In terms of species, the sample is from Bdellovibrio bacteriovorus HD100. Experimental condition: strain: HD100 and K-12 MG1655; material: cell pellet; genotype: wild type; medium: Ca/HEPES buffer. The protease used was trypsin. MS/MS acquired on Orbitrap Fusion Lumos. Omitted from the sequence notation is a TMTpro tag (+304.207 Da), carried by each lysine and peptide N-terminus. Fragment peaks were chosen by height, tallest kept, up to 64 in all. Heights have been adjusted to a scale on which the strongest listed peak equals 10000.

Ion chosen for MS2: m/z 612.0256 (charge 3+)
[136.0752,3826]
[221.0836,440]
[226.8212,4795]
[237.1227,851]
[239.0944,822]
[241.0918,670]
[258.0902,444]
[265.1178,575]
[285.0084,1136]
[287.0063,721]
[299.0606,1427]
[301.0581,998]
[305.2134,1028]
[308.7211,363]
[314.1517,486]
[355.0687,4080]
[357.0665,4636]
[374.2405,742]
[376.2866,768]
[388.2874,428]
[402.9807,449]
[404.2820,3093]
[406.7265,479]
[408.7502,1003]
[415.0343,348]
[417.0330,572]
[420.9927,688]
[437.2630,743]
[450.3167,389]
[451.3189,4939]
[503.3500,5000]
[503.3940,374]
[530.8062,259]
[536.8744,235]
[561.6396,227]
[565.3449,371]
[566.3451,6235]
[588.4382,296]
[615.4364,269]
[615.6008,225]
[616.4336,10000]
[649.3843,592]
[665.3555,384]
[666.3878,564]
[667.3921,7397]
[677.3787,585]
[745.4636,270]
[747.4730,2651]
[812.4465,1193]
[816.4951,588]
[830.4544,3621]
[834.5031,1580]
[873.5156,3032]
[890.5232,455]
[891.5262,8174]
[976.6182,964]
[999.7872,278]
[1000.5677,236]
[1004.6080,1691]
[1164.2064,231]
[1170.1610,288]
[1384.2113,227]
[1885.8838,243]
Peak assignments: 451.32 y1 +K | 566.35 y2 +D | 667.39 y3 +T | 830.45 y4 +Y | 1000.57 y6 +GI | 404.28 b1 +V | 503.35 b2 +V | 616.43 b3 +L | 747.47 b4 +M | 834.50 b5 +S | 891.53 b6 +G | 1004.61 b7 +I | 649.38 y3-H2O | 812.45 y4-H2O | 406.73 y4-H2O 2+ | 816.50 b5-H2O | 873.52 b6-H2O | 376.29 a1 | 588.44 a3 | 976.62 a7 | 237.12 int. YT-CO | 265.12 int. YT | 136.08 Y immonium | 305.21 tag ion
Assignment: VVLMSGIYTDK
Confidence in the match: near certain
Could also be: -
Mods: only the fixed ones
Calculated mass: 1833.0567 Da
Backbone bonds with an ion: 10 of 10
From protein: Two-component response regulator (Bd2402, Q6MKI8)
Location: 83-93
Neutral mass: 1833.055 Da
Order not fixed by the main ion series: none